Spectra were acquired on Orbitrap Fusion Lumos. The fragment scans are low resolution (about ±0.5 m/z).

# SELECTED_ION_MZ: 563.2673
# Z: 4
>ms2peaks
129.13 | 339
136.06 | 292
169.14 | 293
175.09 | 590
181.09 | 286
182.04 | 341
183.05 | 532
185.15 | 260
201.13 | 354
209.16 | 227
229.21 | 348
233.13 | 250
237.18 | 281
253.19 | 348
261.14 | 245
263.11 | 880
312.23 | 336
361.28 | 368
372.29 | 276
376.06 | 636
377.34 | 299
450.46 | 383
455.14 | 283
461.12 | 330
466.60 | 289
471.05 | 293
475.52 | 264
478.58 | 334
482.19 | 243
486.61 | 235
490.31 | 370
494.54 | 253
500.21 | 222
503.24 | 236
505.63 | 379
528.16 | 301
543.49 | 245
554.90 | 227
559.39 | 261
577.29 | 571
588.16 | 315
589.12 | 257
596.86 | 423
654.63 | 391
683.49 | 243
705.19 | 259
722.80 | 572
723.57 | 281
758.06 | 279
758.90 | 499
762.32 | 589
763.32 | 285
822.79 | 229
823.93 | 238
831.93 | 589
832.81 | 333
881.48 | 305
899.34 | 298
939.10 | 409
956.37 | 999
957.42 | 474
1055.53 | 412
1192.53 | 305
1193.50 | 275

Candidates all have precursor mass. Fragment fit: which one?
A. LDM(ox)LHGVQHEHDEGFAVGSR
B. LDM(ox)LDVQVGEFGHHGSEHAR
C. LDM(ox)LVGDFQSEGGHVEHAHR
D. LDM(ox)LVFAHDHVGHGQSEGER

D (LDM(ox)LVFAHDHVGHGQSEGER). b and y ions matched to peaks: 10 for A, 7 for B, 10 for C and 26 for D.

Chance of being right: 0.99
Fragment ions: y1 (175.09) | y3(2+) (181.09) | a2 (201.13) | b2 (229.21) | y3 (361.28) | b3 (376.06) | y8(2+) (450.46) | y4 (490.31) | y10(2+) (528.16) | y5 (577.29) | y11(2+) (596.86) | y12(2+) (654.63) | y6 (705.19) | y13(2+) (722.80) | y7 (762.32) | y7 13C (763.32) | y15(2+) (831.93) | y8 (899.34) | y9 (956.37) | y9 13C (957.42) | y10 (1055.53) | y11 (1192.53) | y11 13C (1193.50)